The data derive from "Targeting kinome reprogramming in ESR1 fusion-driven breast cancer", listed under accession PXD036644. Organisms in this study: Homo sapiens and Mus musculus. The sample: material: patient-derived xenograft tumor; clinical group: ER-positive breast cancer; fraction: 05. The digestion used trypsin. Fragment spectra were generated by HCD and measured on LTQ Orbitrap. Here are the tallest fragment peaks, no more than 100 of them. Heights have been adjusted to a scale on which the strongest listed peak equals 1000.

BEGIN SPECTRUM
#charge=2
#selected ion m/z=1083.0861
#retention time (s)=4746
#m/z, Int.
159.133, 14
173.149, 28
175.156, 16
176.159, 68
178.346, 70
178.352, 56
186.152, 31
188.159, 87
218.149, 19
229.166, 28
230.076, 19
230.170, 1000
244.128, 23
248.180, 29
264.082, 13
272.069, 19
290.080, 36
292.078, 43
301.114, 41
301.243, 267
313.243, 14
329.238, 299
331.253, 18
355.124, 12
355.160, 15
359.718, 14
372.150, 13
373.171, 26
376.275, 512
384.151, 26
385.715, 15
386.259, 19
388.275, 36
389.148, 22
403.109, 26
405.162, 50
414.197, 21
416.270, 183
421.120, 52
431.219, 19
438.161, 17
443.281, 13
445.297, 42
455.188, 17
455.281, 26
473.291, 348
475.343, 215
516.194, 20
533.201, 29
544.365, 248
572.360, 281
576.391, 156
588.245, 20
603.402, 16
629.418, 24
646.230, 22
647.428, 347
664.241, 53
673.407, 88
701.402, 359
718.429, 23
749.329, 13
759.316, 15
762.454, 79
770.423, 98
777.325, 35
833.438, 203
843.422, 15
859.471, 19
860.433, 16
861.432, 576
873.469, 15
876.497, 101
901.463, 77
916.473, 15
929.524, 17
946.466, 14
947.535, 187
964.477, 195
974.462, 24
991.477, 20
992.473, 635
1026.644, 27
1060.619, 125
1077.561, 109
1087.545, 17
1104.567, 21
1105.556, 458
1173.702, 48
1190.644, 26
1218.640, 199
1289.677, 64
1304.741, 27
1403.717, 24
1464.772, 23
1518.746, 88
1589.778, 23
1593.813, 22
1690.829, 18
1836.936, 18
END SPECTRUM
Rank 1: (+229.16)-VSGVEC(+57.02)MIIANDATVK(+229.16) (near certain)
Formula: C87[13C]8H163N21[15N]2O29S2 | Theoretical neutral mass: 2164.1638 Da | Explained intensity: 87% | Cleavages seen: 15 of 15 | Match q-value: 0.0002 | Protein match: Methylcrotonoyl-CoA carboxylase beta chain, mitochondrial (MCCC2, Q9HCC0) | Location: 126-141 | Protein's organism: Homo sapiens | Precursor neutral mass: 2164.158 Da
Explained peaks:
int. ND: 230.076
intact tag: 230.170
int. SGV: 244.128
int. C(+57.02)M-CO: 264.082
int. EC(+57.02)-H2O: 272.069
int. EC(+57.02): 290.080
int. C(+57.02)M: 292.078
int. AND: 301.114
a1: 301.243
b1: 329.238
int. ANDA: 372.150
int. SGVE: 373.171
y1: 376.275
a2: 388.275
int. VEC(+57.02): 389.148
int. EC(+57.02)M-H2O: 403.109
int. C(+57.02)MI: 405.162
int. IAND: 414.197
b2: 416.270
int. EC(+57.02)M: 421.120
a3: 445.297
b3-H2O: 455.281
b3: 473.291
y2: 475.343
a4: 544.365
b4: 572.360
y3: 576.391
y4-H2O: 629.418
y4: 647.428
a5: 673.407
b5: 701.402
y5: 762.454
a6: 833.438
b6-H2O: 843.422
y6-NH3: 859.471
b6: 861.432
y6: 876.497
y7-H2O: 929.524
y7: 947.535
a7: 964.477
b7-H2O: 974.462
b7: 992.473
y8: 1060.619
a8: 1077.561
b8-H2O: 1087.545
b8: 1105.556
y9: 1173.702
a9: 1190.644
b9: 1218.640
b10: 1289.677
y10: 1304.741
b11: 1403.717
y11: 1464.772
b12: 1518.746
b13: 1589.778
y12: 1593.813
b14: 1690.829
y15: 1836.936